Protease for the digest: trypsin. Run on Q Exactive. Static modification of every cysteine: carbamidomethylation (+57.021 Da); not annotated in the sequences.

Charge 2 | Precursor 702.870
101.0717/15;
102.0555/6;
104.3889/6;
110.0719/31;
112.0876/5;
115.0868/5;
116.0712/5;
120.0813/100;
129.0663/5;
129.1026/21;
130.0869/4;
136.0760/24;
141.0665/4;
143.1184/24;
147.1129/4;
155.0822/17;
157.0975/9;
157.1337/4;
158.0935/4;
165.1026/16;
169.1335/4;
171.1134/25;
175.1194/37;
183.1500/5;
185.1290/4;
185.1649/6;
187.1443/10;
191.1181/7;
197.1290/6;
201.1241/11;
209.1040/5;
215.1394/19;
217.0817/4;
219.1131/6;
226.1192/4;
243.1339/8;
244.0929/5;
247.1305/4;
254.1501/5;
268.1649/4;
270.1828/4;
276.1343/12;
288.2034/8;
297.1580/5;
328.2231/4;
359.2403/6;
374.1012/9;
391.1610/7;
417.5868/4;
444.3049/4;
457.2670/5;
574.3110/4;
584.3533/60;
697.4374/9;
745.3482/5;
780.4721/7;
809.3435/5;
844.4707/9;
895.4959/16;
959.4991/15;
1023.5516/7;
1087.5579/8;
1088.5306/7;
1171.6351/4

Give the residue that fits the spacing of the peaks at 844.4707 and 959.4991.
The two peaks differ by 115.0284; this matches aspartate (D), residue mass 115.0269.

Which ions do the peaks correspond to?
- y1 +R, 175.1194
- y2 +I, 288.2034
- y3 +A, 359.2403
- y5 +PQ, 584.3533
- y6 +L, 697.4374
- y7 +M(ox), 844.4707
- y8 +D, 959.4991
- y9 +Q, 1087.5579
- b2 +VA, 171.1134
- y1-NH3, 158.0935
- y7-CH4SO, 780.4721
- y8-CH4SO, 895.4959
- a2, 143.1184
- int(AI-CO), 157.1337
- int(AI), 185.1290
- int(AF-CO), 191.1181
- int(AF), 219.1131
- int(PQ), 226.1192
- int(QD), 244.0929
- int(FQ), 276.1343
- int(PQA), 297.1580
- int(FQD), 391.1610
- Q immonium, 101.0717
- R-NH3 immonium, 112.0876
- F immonium, 120.0813

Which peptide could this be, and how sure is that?
VAFQDM(ox)LPQAIR
ID confidence: almost certain
Other possibilities: none found

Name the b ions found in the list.
b2.

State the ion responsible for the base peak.
m/z 120.0813 is F immonium: the immonium ion of phenylalanine.

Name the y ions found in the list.
y1, y2, y3, y5, y6, y7, y8 and y9.